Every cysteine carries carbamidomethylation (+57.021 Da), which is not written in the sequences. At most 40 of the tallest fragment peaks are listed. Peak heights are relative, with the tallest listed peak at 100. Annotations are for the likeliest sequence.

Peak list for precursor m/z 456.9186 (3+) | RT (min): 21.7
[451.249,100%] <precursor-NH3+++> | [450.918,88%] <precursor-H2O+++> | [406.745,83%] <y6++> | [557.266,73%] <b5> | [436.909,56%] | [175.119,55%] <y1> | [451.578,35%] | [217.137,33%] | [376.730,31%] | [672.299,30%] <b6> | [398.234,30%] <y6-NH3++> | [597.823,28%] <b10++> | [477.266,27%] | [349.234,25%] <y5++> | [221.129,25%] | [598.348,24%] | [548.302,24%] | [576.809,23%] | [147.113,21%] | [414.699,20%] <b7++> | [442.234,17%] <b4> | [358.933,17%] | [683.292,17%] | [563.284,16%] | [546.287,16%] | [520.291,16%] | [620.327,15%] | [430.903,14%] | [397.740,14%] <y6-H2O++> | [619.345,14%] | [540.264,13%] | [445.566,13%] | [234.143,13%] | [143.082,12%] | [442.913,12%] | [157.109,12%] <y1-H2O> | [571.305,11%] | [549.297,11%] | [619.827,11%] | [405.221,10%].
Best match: RGLDDDRPLRR - 99%
Mods: none
Chemical formula: C55H97N23O18
Theoretical neutral mass: 1367.7382 Da
Cleavages seen: 5 of 10
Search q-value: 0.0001
Source protein: Eukaryotic translation initiation factor 3 subunit A (EIF3A, A0A061IEX0)
Position in protein: 1045-1055
Order taken from the database: R1-D4, P8-R10

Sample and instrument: Sample origin: Cricetulus griseus. Experimental condition: strain: CHO-K1 (monoclonal antibody producing); material: cells; medium: SFM-II; treatment: 37 °C (no shift). Protease for the digest: trypsin. Acquisition details: instrument Orbitrap Eclipse, fragmentation HCD.